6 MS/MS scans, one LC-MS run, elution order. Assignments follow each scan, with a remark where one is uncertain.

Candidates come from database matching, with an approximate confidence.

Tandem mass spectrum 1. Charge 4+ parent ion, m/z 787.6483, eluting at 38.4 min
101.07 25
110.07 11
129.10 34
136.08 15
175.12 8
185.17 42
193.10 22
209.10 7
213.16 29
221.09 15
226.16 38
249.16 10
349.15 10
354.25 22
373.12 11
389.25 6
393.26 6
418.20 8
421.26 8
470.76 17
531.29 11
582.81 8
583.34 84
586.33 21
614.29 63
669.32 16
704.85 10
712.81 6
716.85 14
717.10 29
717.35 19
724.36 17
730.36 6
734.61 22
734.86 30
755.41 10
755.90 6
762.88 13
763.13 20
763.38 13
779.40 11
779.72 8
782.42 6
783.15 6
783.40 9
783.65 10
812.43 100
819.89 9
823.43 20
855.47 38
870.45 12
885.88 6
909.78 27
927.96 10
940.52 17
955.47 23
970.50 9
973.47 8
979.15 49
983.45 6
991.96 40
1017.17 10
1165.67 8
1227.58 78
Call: VLAHFRPVEDEDTETQDPKKPEPLNSR
P(correct): 0.90
Fragment ions:
101.07 25 imm(Q)
110.07 11 imm(H)
129.10 34 unknown
136.08 15 unknown
175.12 8 y1
185.17 42 a2
193.10 22 unknown
209.10 7 int AH
213.16 29 b2
221.09 15 unknown
226.16 38 int PK
249.16 10 unknown
349.15 10 unknown
354.25 22 int PKK
373.12 11 unknown
389.25 6 unknown
393.26 6 a4
418.20 8 unknown
421.26 8 b4
470.76 17 y8++
531.29 11 unknown
582.81 8 b10++
583.34 84 y10++
586.33 21 y5
614.29 63 unknown
669.32 16 unknown
704.85 10 b12++
712.81 6 unknown
716.85 14 y24++++
717.10 29 y24++++ M+1
717.35 19 y24++++ M+2
724.36 17 unknown
730.36 6 unknown
734.61 22 y25++++
734.86 30 y25++++ M+1
755.41 10 y13++
755.90 6 unknown
762.88 13 y26++++
763.13 20 y26++++ M+1
763.38 13 y26++++ M+2
779.40 11 b20+++
779.72 8 unknown
782.42 6 unknown
783.15 6 parent-H2O++++
783.40 9 parent-NH3++++
783.65 10 parent-NH3++++ M+1
812.43 100 y7
819.89 9 b14++
823.43 20 unknown
855.47 38 unknown
870.45 12 y15++
885.88 6 unknown
909.78 27 y23+++
927.96 10 y16++
940.52 17 y8
955.47 23 y24+++
970.50 9 unknown
973.47 8 unknown
979.15 49 y25+++
983.45 6 b17-NH3++
991.96 40 b17++
1017.17 10 unknown
1165.67 8 y10
1227.58 78 unknown

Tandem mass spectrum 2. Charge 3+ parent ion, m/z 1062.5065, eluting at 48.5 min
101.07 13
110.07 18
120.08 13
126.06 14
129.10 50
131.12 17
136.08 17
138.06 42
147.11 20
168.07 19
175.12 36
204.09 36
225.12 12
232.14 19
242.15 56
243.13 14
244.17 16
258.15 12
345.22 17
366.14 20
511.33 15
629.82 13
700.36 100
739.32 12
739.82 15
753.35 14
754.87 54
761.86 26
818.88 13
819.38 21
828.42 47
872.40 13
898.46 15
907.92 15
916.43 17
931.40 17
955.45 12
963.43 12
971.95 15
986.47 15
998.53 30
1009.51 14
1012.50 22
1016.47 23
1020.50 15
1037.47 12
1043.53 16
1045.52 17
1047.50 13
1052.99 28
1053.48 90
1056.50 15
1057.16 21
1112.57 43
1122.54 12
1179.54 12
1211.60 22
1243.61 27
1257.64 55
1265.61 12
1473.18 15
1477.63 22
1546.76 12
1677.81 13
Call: IQLGKDN(+0.98)QHQGSYSEGAQMNGIQPEEIGR
P(correct): 0.55
Not ruled out: IQLGKDNQ(+0.98)HQGSYSEGAQMNGIQPEEIGR - 0.30
These differ only in where the modification sits.
Fragment ions (best match):
101.07 13 imm(Q)
110.07 18 imm(H)
120.08 13 unknown
126.06 14 unknown
129.10 50 unknown
131.12 17 unknown
136.08 17 imm(Y)
138.06 42 unknown
147.11 20 unknown
168.07 19 unknown
175.12 36 y1
204.09 36 unknown
225.12 12 b2-NH3
232.14 19 y2
242.15 56 b2
243.13 14 unknown
244.17 16 unknown
258.15 12 unknown
345.22 17 y3
366.14 20 unknown
511.33 15 unknown
629.82 13 unknown
700.36 100 y6
739.32 12 unknown
739.82 15 unknown
753.35 14 unknown
754.87 54 unknown
761.86 26 unknown
818.88 13 unknown
819.38 21 unknown
828.42 47 y7
872.40 13 b16++
898.46 15 b8
907.92 15 b17++
916.43 17 unknown
931.40 17 unknown
955.45 12 unknown
963.43 12 b18-NH3++
971.95 15 b18++
986.47 15 unknown
998.53 30 y9
1009.51 14 unknown
1012.50 22 unknown
1016.47 23 unknown
1020.50 15 unknown
1037.47 12 b19++
1043.53 16 unknown
1045.52 17 unknown
1047.50 13 unknown
1052.99 28 unknown
1053.48 90 unknown
1056.50 15 parent-H2O+++
1057.16 21 unknown
1112.57 43 y10
1122.54 12 unknown
1179.54 12 b22++
1211.60 22 unknown
1243.61 27 y11
1257.64 55 unknown
1265.61 12 unknown
1473.18 15 unknown
1477.63 22 unknown
1546.76 12 unknown
1677.81 13 unknown

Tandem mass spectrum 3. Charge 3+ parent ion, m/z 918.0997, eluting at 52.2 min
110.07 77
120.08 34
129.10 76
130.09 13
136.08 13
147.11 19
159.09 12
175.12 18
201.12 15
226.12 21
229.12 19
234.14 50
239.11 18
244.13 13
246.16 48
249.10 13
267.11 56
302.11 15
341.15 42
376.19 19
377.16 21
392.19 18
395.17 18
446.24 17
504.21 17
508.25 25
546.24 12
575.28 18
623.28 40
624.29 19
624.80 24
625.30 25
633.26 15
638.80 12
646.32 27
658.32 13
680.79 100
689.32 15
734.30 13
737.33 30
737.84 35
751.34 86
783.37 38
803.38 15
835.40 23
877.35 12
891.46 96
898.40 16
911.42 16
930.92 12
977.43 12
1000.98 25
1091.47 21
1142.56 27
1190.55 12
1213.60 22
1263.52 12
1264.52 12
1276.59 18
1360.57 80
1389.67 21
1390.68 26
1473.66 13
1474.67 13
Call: HEQIDQPQDVNSFAGGHPGLFQDSK picked at isotope +1
P(correct): 0.90
Fragment ions:
110.07 77 imm(H)
120.08 34 imm(F)
129.10 76 y1-H2O
130.09 13 y1-NH3
136.08 13 unknown
147.11 19 y1
159.09 12 unknown
175.12 18 unknown
201.12 15 int ID-CO
226.12 21 int QP
229.12 19 int ID
234.14 50 y2
239.11 18 a2
244.13 13 unknown
246.16 48 unknown
249.10 13 b2-H2O
267.11 56 b2
302.11 15 unknown
341.15 42 int DQP
376.19 19 unknown
377.16 21 b3-H2O
392.19 18 unknown
395.17 18 b3
446.24 17 y8++
504.21 17 unknown
508.25 25 b4
546.24 12 b9++
575.28 18 unknown
623.28 40 b5
624.29 19 unknown
624.80 24 unknown
625.30 25 unknown
633.26 15 unknown
638.80 12 unknown
646.32 27 unknown
658.32 13 int PGLFQD
680.79 100 unknown
689.32 15 unknown
734.30 13 unknown
737.33 30 unknown
737.84 35 unknown
751.34 86 b6
783.37 38 unknown
803.38 15 unknown
835.40 23 unknown
877.35 12 unknown
891.46 96 y8
898.40 16 unknown
911.42 16 unknown
930.92 12 b17++
977.43 12 unknown
1000.98 25 y19++
1091.47 21 b9
1142.56 27 y11
1190.55 12 b10
1213.60 22 y12
1263.52 12 unknown
1264.52 12 unknown
1276.59 18 unknown
1360.57 80 unknown
1389.67 21 unknown
1390.68 26 unknown
1473.66 13 unknown
1474.67 13 unknown
Likely co-fragmented peptide: MDKEETKDWILPSDYDHAEAEAR/3 at m/z 917.09, with y1 175.12, y2 246.16, b4 504.21, y5 575.28, b5 633.26, y6 646.32, b6 734.30, y7 783.37, y8 898.40, b8 977.43, y11 1263.52, b10 1276.59, y12 1360.57, b11 1389.67, y13 1473.66

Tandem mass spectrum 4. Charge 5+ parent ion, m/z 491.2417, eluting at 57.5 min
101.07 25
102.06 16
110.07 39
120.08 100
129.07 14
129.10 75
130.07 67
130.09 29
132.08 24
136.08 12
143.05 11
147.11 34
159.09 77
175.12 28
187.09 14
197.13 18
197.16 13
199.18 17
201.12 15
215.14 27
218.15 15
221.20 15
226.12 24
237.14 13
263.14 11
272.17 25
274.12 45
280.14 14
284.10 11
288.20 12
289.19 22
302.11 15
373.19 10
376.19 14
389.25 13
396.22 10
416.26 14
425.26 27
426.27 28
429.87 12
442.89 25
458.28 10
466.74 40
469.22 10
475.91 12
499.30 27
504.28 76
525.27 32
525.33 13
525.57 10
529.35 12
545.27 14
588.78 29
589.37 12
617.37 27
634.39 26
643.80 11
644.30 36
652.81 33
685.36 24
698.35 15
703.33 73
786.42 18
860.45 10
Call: KIFDLQDWTQEDERDKDAAK picked at isotope +1
P(correct): 0.90
Fragment ions:
101.07 25 imm(Q)
102.06 16 imm(E)
110.07 39 unknown
120.08 100 imm(F)
129.07 14 unknown
129.10 75 y1-H2O
130.07 67 unknown
130.09 29 y1-NH3
132.08 24 unknown
136.08 12 unknown
143.05 11 unknown
147.11 34 y1
159.09 77 imm(W)
175.12 28 unknown
187.09 14 unknown
197.13 18 unknown
197.16 13 unknown
199.18 17 unknown
201.12 15 y2-NH3
215.14 27 unknown
218.15 15 y2
221.20 15 unknown
226.12 24 unknown
237.14 13 unknown
263.14 11 unknown
272.17 25 unknown
274.12 45 int DW-CO
280.14 14 unknown
284.10 11 unknown
288.20 12 unknown
289.19 22 y3
302.11 15 int DW
373.19 10 unknown
376.19 14 int IFD
389.25 13 b3
396.22 10 unknown
416.26 14 unknown
425.26 27 unknown
426.27 28 unknown
429.87 12 unknown
442.89 25 unknown
458.28 10 unknown
466.74 40 y8++
469.22 10 y12+++
475.91 12 unknown
499.30 27 unknown
504.28 76 b4
525.27 32 unknown
525.33 13 unknown
525.57 10 unknown
529.35 12 unknown
545.27 14 unknown
588.78 29 y10++
589.37 12 a5
617.37 27 b5
634.39 26 unknown
643.80 11 y11-H2O++
644.30 36 y11-NH3++
652.81 33 y11++
685.36 24 unknown
698.35 15 unknown
703.33 73 y12++
786.42 18 y7-NH3
860.45 10 b7

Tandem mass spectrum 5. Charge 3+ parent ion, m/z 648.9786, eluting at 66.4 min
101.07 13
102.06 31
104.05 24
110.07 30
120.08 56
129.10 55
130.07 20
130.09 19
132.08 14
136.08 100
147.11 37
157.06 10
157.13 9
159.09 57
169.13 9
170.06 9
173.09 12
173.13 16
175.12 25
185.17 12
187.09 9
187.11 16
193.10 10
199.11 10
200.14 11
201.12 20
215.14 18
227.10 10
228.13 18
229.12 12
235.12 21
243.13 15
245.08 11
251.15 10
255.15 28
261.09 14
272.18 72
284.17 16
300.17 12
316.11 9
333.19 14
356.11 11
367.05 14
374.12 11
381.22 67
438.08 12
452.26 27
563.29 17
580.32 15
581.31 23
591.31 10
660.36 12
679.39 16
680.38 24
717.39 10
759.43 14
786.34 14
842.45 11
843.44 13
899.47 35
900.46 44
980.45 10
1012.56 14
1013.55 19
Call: WIQ(+0.98)DEMELGYVQAPHK
P(correct): 0.55
Not ruled out: WIQDEMELGYVQ(+0.98)APHK - 0.30; WIQDEMELGYVQAPHK picked at isotope +1 - 0.10
Fragment ions (best match):
101.07 13 imm(Q)
102.06 31 imm(E)
104.05 24 imm(M)
110.07 30 imm(H)
120.08 56 unknown
129.10 55 y1-H2O
130.07 20 unknown
130.09 19 y1-NH3
132.08 14 unknown
136.08 100 imm(Y)
147.11 37 y1
157.06 10 unknown
157.13 9 unknown
159.09 57 imm(W)
169.13 9 unknown
170.06 9 unknown
173.09 12 unknown
173.13 16 unknown
175.12 25 unknown
185.17 12 unknown
187.09 9 unknown
187.11 16 unknown
193.10 10 unknown
199.11 10 unknown
200.14 11 unknown
201.12 20 unknown
215.14 18 int IQ(+0.98)-CO
227.10 10 unknown
228.13 18 int VQ
229.12 12 unknown
235.12 21 int PH
243.13 15 int IQ(+0.98)
245.08 11 int Q(+0.98)D
251.15 10 unknown
255.15 28 unknown
261.09 14 int EM
272.18 72 a2
284.17 16 y2
300.17 12 b2
316.11 9 unknown
333.19 14 unknown
356.11 11 int Q(+0.98)DE-H2O
367.05 14 unknown
374.12 11 int Q(+0.98)DE
381.22 67 y3
438.08 12 unknown
452.26 27 y4
563.29 17 y5-NH3
580.32 15 y5
581.31 23 unknown
591.31 10 unknown
660.36 12 unknown
679.39 16 y6
680.38 24 unknown
717.39 10 unknown
759.43 14 unknown
786.34 14 unknown
842.45 11 y7
843.44 13 unknown
899.47 35 y8
900.46 44 unknown
980.45 10 unknown
1012.56 14 y9
1013.55 19 unknown

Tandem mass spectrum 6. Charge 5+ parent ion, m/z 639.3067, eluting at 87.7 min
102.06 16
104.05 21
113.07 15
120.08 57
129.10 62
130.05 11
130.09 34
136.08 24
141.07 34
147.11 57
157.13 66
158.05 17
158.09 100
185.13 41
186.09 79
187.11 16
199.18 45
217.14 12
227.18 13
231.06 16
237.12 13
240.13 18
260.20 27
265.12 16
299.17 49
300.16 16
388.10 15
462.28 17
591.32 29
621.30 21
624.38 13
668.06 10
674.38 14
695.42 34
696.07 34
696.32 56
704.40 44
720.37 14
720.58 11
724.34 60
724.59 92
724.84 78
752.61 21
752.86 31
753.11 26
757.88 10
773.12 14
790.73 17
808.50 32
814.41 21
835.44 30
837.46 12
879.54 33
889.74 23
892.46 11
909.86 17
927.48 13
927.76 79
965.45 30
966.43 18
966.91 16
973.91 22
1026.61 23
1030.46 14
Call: NAIINC(+57.02)LDEDRQREEEEDKMLEAMIK
P(correct): 0.90
Fragment ions:
102.06 16 imm(E)
104.05 21 imm(M)
113.07 15 unknown
120.08 57 unknown
129.10 62 y1-H2O
130.05 11 unknown
130.09 34 y1-NH3
136.08 24 unknown
141.07 34 unknown
147.11 57 y1
157.13 66 unknown
158.05 17 unknown
158.09 100 a2
185.13 41 unknown
186.09 79 b2
187.11 16 unknown
199.18 45 unknown
217.14 12 unknown
227.18 13 unknown
231.06 16 unknown
237.12 13 unknown
240.13 18 unknown
260.20 27 y2
265.12 16 unknown
299.17 49 b3
300.16 16 unknown
388.10 15 unknown
462.28 17 y4
591.32 29 y5
621.30 21 unknown
624.38 13 unknown
668.06 10 unknown
674.38 14 unknown
695.42 34 unknown
696.07 34 unknown
696.32 56 unknown
704.40 44 y6
720.37 14 unknown
720.58 11 unknown
724.34 60 y12-H2O++
724.59 92 unknown
724.84 78 y12-NH3++
752.61 21 unknown
752.86 31 unknown
753.11 26 unknown
757.88 10 unknown
773.12 14 unknown
790.73 17 unknown
808.50 32 unknown
814.41 21 unknown
835.44 30 y7
837.46 12 unknown
879.54 33 unknown
889.74 23 y21+++
892.46 11 unknown
909.86 17 unknown
927.48 13 unknown
927.76 79 y22+++
965.45 30 y23+++
966.43 18 unknown
966.91 16 unknown
973.91 22 unknown
1026.61 23 unknown
1030.46 14 unknown
Likely co-fragmented peptide: LADVDKDGLLDDEEFALANHLIK/4 at m/z 639.33, with b2 185.13, b3 300.16, y5 624.38, y6 695.42, y7 808.50, y8 879.54, b9 927.48, y9 1026.61

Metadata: Sample organism: Homo sapiens. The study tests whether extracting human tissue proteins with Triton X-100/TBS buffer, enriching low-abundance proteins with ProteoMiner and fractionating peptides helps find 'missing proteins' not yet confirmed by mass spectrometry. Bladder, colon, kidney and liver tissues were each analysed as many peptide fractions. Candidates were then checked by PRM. The proteins were cleaved with trypsin. Fragmentation used: HCD.